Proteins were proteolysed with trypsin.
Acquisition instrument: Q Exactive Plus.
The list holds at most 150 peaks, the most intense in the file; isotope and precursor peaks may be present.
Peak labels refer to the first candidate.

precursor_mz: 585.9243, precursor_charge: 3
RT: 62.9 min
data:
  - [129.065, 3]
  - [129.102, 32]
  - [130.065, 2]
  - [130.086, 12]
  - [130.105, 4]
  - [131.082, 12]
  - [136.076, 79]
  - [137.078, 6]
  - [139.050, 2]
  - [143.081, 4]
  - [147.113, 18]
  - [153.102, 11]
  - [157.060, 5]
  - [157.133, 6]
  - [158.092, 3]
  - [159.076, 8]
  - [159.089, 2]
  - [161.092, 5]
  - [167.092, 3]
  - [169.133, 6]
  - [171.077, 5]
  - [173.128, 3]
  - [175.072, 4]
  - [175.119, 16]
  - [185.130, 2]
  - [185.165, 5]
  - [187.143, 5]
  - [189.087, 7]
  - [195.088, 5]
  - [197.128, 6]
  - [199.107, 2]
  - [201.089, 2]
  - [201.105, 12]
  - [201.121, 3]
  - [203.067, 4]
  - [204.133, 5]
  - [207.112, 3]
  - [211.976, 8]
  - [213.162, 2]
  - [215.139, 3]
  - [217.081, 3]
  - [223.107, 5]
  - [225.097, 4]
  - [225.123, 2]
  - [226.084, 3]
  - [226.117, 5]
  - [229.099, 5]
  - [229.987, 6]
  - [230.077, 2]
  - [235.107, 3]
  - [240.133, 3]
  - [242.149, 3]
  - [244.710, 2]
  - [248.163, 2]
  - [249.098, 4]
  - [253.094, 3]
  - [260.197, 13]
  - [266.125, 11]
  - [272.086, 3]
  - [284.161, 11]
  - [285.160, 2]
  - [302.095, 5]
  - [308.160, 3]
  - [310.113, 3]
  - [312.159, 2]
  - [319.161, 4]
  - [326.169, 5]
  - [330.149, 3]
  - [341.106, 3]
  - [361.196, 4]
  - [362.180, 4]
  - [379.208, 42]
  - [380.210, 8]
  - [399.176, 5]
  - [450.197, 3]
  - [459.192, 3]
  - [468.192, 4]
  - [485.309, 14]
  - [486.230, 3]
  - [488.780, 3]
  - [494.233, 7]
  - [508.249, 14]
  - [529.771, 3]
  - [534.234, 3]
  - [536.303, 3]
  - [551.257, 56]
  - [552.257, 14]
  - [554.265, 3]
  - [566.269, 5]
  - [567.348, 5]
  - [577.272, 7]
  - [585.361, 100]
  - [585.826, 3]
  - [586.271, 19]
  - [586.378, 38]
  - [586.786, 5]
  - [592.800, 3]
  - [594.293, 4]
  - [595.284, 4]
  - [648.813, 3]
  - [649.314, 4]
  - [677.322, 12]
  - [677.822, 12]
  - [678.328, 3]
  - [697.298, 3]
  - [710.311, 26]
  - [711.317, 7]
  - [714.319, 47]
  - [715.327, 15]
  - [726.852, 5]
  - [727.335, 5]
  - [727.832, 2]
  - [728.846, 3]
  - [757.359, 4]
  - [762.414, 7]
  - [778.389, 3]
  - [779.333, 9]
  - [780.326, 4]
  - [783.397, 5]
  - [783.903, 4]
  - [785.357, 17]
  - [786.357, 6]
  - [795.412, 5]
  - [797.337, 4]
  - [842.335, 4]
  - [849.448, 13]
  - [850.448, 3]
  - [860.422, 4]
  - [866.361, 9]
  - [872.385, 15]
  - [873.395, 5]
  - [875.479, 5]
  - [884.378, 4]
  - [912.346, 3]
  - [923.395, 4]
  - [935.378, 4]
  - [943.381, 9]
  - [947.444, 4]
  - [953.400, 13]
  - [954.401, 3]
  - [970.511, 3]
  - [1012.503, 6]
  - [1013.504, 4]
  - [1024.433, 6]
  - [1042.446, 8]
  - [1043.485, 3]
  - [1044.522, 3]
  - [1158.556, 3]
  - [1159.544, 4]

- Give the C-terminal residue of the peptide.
  Arginine, symbol R.

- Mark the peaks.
    136.08 immonium Y
  551.26 y5
  714.32 y6
  379.21 b3
  710.31 b6
  785.36 y7
  175.12 y1
  715.33 y6 13C
  872.39 y8
  552.26 y5 13C
  508.25 b4
  953.40 b9-H2O
  131.08 internal SA-CO
  266.13 b2
  866.36 b8-H2O
  779.33 b7-H2O
  159.08 internal SA
  1042.45 b10
  380.21 b3 13C
  494.23 y4
  577.27 b5-H2O
  189.09 internal ES-CO
  711.32 b6 13C
  786.36 y7 13C
  137.08 immonium Y 13C
  1024.43 b10-H2O
  399.18 b7(2+)
  873.40 y8 13C
  157.06 internal SS-H2O
  595.28 b5
  203.07 internal SD
  797.34 b7
  362.18 b3-NH3
  361.20 b3-H2O
  780.33 b7-NH3
  884.38 b8
  175.07 internal SS
  249.10 b2-NH3
  207.11 internal AY-CO
  158.09 y1-NH3
  235.11 internal AY
  697.30 y6-NH3
  217.08 internal ES
  954.40 b9-H2O 13C
  534.23 y5-NH3
  242.15 internal QI
  230.08 internal GDG

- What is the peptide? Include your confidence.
    HQIESDSSSAYGDGFR (0.99)

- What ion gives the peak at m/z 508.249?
  The ion observed at m/z 508.249 is b4. It represents the first 4 residues (HQIE), charge 1+.